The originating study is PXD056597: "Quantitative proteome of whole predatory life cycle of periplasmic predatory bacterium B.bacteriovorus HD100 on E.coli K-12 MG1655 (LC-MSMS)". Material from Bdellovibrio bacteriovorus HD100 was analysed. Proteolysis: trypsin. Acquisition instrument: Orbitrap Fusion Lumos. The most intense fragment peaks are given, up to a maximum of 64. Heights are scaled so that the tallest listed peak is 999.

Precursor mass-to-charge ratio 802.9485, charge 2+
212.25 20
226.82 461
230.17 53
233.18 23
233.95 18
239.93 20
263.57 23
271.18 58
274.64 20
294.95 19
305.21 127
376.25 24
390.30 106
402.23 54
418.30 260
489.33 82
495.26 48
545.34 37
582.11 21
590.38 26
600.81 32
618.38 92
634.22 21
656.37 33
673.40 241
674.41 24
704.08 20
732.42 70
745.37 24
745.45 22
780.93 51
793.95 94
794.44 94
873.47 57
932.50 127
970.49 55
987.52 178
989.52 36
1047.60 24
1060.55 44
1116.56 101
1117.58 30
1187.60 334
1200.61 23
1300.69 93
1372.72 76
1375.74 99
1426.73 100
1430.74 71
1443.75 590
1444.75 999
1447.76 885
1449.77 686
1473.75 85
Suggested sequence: (tmtpro)-LAENAEGAGTVLR 99%
Modified residues: a TMTpro tag on the N-terminus
Elemental formula: C62[13C]7H118N18[15N]2O23
Share of listed intensity explained: 33%
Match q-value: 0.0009
Protein: Uncharacterized protein (Bd2455, Q6MKE3)
Residues: 90-102
Precursor neutral mass: 1603.882 Da
Labelled peaks: 271.18 [y2-NH3], 305.21 [whole tag], 390.30 [a1], 418.30 [b1], 489.33 [b2], 545.34 [y5], 590.38 [a3], 618.38 [b3], 656.37 [y7-NH3], 673.40 [y7], 732.42 [b4], 793.95 [precursor-H2O++], 794.44 [precursor-NH3++], 873.47 [y9], 932.50 [b6], 970.49 [y10-NH3], 987.52 [y10], 989.52 [b7], 1060.55 [b8], 1116.56 [y11], 1117.58 [b9], 1187.60 [y12], 1200.61 [b10-H2O]